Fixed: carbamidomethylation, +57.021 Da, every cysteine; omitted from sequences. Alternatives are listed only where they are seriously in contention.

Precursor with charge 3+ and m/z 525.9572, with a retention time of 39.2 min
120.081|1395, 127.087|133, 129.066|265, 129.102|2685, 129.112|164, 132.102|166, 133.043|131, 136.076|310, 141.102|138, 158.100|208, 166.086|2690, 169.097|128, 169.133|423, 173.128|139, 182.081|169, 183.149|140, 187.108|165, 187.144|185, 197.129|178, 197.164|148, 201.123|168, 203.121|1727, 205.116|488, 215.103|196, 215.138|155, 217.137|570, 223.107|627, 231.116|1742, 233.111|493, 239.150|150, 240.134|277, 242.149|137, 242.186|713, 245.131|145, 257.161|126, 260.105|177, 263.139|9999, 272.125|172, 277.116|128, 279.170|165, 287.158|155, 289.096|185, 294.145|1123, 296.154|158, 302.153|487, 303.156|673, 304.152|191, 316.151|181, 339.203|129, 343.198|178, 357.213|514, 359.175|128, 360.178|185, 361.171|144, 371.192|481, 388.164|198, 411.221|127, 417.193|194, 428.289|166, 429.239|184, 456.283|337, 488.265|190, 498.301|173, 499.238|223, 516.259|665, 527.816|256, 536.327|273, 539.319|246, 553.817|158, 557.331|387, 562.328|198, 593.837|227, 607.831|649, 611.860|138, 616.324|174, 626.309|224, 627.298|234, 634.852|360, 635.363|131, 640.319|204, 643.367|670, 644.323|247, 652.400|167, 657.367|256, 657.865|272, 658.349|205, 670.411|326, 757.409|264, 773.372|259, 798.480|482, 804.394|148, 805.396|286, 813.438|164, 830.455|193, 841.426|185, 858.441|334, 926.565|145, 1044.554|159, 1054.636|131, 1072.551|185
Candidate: LKDVTLQKQCVPF
Estimated confidence: 99%
Also possible: none
Modified residues: only the fixed ones
Calculated monoisotopic mass: 1574.8490 Da
Error: +0.5 ppm
Explained intensity: 53%
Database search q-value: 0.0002
Peak identities:
- immonium F, 120.081
- immonium C(cam), 133.043
- y1, 166.086
- internal-VP-CO, 169.133
- internal-VT-CO, 173.128
- internal-DV-CO, 187.108
- internal-TL-CO, 187.144
- internal-VP, 197.129
- internal-VT, 201.123
- internal-DV, 215.103
- internal-TL, 215.138
- internal-LQ, 242.149
- b2, 242.186
- internal-QK, 257.161
- internal-CV, 260.105
- y2, 263.139
- b5++, 279.170
- internal-QC, 289.096
- internal-DVT, 316.151
- b3-H2O, 339.203
- internal-KDV, 343.198
- b3, 357.213
- internal-QCV, 388.164
- internal-KQC, 417.193
- a4, 428.289
- b4, 456.283
- y12+++, 488.265
- internal-LQKQ, 498.301
- internal-KQCV, 516.259
- b9++, 527.816
- b5-H2O, 539.319
- b5, 557.331
- b10++, 607.831
- b6-H2O, 652.400
- b11++, 657.367
- b11++ M+1, 657.865
- b6, 670.411
- b7, 798.480
- b8, 926.565
- b9, 1054.636

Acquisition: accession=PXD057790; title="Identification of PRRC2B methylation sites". The sample analysed here came from Homo sapiens. Recorded for this sample: strain: HEK 293T; extract: chymotrypsin digest. Protein digestion was performed with chymotrypsin. Recorded with HCD fragmentation (instrument: Q Exactive).